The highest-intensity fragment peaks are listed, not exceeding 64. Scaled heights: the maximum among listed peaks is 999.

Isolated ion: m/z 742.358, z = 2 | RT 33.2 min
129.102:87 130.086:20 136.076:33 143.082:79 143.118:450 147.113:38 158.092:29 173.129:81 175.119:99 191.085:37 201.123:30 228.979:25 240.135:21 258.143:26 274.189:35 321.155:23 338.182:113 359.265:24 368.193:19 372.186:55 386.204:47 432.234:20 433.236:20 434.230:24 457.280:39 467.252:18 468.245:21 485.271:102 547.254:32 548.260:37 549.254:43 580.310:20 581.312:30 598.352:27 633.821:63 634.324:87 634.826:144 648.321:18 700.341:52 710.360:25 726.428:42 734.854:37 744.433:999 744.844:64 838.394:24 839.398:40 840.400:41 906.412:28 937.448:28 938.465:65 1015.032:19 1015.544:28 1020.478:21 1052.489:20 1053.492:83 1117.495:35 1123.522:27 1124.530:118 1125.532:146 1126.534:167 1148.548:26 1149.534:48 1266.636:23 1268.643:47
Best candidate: SMK(+14.02)ADVEEIEYR (prob. 35%)
Measured neutral mass: 1482.701 Da
Fragment annotation:
m/z 136.08: Y immonium
m/z 158.09: y1-NH3
m/z 175.12: y1
m/z 191.09: a2
m/z 321.16: y2-NH3
m/z 338.18: y2
m/z 547.25: b5
m/z 580.31: y4
m/z 838.39: y6
m/z 1052.49: y8
m/z 1123.52: y9

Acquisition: Protease used: trypsin. Instrument: Orbitrap Exploris 480; fragmentation: HCD.